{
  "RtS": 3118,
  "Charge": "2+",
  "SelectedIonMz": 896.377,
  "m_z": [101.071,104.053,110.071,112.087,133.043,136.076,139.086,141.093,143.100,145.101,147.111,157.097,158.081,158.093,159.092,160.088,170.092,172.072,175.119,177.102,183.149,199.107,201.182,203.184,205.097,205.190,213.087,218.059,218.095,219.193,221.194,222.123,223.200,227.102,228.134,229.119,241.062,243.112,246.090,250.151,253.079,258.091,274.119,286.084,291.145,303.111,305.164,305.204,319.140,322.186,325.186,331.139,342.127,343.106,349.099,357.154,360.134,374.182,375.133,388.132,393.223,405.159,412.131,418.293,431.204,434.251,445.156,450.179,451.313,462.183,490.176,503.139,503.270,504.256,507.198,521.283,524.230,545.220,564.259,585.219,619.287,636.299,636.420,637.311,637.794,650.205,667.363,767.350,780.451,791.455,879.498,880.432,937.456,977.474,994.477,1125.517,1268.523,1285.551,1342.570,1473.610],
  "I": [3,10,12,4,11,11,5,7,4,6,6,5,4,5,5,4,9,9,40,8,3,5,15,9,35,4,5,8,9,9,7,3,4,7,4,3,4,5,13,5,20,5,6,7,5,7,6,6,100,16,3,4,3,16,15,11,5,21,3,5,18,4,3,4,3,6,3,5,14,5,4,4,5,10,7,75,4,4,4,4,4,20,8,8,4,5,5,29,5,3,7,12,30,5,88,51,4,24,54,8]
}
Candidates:
1. FGNMGC[+57.0215]MGGLMDQAFR [0.99]
Elemental formula: C74H114N22O22S4 | Theoretical neutral mass: 1790.7361 Da | Bond coverage: 13 of 15
Peak identities:
* 101.071 = imm(Q)
* 104.053 = imm(M)
* 112.087 = imm(R-NH3)
* 133.043 = imm(C(cam))
* 158.093 = y1-NH3
* 172.072 = internal GN
* 175.119 = y1
* 177.102 = a2
* 205.097 = b2
* 218.059 = internal GC[+57.0215]
* 218.095 = internal NM-CO
* 228.134 = internal GGL
* 246.090 = internal NM
* 291.145 = a3
* 303.111 = internal GNM
* 305.164 = y2-NH3
* 319.140 = b3
* 322.186 = y2
* 349.099 = internal MGC[+57.0215]
* 360.134 = internal GNMG
* 375.133 = internal MDQ
* 393.223 = y3
* 450.179 = b4
* 490.176 = b5-NH3
* 503.270 = y4-H2O
* 504.256 = y4-NH3
* 507.198 = b5
* 521.283 = y4
* 619.287 = y5-NH3
* 650.205 = b6-NH3
* 767.350 = y6
* 880.432 = y7
* 937.456 = y8
* 994.477 = y9
* 1125.517 = y10
* 1268.523 = y11-NH3
* 1285.551 = y11
* 1342.570 = y12
* 1473.610 = y13

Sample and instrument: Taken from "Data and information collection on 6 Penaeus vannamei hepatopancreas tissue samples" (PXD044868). Origin (species): Penaeus vannamei. Sample conditions: material: hepatopancreas; treatment: white spot syndrome virus infection; time: 12 h post infection. Peptides were produced with trypsin as the protease. The spectra were recorded on Q Exactive HF.